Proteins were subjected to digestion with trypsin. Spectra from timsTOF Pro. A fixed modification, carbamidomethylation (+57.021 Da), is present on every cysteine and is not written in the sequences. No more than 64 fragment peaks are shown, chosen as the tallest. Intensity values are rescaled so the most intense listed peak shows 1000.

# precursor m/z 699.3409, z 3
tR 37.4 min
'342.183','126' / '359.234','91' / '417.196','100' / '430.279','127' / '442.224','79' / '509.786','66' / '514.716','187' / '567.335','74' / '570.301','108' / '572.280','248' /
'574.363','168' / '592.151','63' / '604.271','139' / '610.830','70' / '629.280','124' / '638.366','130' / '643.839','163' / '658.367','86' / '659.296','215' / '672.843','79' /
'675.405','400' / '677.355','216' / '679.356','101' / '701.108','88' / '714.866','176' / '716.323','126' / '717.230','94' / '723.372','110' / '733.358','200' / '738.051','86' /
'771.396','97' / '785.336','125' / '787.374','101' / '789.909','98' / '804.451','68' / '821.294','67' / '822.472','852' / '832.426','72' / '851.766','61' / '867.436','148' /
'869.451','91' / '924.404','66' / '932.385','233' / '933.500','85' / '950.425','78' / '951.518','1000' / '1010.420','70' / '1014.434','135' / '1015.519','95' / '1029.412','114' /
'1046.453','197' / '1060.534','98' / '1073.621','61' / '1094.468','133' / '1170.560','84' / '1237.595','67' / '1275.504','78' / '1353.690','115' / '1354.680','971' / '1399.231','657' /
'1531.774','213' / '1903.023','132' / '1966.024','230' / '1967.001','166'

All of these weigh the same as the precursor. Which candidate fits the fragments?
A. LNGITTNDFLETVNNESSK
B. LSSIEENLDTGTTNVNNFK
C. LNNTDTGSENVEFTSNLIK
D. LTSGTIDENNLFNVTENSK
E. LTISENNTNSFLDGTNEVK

C: LNNTDTGSENVEFTSNLIK. The counts of b and y ions that match are 0 for A, 0 for B, 9 for C, 1 for D and 0 for E.

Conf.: near certain, 99%
Peak labels: 574.363 is y5; 675.405 is y6; 822.472 is y7; 951.518 is y8; 342.183 is b3; 659.296 is b6; 716.323 is b7; 932.385 is b9; 1046.453 is b10; 658.367 is y6-NH3; 804.451 is y7-H2O; 933.500 is y8-H2O; 785.336 is b8-H2O; 1029.412 is b10-NH3
Another precursor seems to contribute: LDKDNFVKNEQLPIEFNDAHAALR, charge 4, m/z 700.11; its peaks: 430.279 is y4; 567.335 is y5; 733.358 is b6; 832.426 is b7; 1353.690 is y12; 1966.024 is y17